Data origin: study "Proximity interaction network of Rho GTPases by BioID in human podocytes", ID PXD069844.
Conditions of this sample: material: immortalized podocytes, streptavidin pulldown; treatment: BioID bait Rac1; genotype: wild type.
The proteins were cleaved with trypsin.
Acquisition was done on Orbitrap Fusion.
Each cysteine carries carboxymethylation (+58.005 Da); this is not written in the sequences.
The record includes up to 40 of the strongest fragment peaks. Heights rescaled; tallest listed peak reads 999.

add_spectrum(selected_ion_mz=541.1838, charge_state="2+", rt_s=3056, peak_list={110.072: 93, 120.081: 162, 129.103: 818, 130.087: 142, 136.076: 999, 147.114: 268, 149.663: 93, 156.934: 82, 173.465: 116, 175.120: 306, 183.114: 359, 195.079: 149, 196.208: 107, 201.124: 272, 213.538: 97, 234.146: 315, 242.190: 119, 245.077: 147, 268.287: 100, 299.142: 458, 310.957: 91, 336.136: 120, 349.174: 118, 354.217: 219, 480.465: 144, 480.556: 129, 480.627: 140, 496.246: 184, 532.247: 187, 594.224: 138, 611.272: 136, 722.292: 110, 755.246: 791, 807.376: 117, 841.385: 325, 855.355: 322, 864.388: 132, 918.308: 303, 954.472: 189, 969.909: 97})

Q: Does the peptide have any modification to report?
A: No modification to report.

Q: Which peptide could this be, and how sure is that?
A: YYCEECR, confident

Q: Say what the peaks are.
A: [(175.120, "y(1)"), (336.136, "y(2)"), (594.224, "y(4)"), (755.246, "y(5)"), (918.308, "y(6)"), (299.142, "a(2)"), (136.076, "Imm-Y")]